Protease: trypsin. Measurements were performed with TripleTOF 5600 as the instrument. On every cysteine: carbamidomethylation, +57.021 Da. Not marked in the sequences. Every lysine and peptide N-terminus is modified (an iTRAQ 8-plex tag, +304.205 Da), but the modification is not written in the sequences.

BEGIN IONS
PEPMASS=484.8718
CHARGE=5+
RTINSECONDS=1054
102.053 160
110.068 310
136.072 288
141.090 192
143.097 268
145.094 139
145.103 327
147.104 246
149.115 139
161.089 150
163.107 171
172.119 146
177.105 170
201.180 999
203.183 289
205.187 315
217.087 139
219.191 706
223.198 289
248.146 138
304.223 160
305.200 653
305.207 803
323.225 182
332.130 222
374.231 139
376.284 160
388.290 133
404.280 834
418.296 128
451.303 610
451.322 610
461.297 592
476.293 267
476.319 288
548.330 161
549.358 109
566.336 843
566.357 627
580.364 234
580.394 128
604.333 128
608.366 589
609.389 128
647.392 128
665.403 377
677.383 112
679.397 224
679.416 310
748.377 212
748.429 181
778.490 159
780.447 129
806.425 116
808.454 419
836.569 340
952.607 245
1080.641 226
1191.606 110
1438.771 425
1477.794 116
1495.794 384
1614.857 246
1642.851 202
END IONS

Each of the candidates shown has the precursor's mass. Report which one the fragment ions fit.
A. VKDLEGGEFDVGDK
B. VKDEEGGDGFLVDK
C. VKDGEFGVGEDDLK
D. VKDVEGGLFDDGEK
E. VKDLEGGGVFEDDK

Result: B, VKDEEGGDGFLVDK. Totals of matched b and y ions: 4 for A, 10 for B, 4 for C, 5 for D and 4 for E.

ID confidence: very strong
Fragment ions: 451.32 (y1) | 566.34 (y2) | 665.40 (y3) | 778.49 (y4) | 404.28 (b1) | 836.57 (b2) | 1080.64 (b4) | 1438.77 (b8) | 1495.79 (b9) | 748.38 (b9 2+) | 1642.85 (b10) | 548.33 (y2-H2O) | 647.39 (y3-H2O) | 1477.79 (b9-H2O) | 376.28 (a1) | 1614.86 (a10) | 102.05 (immonium E)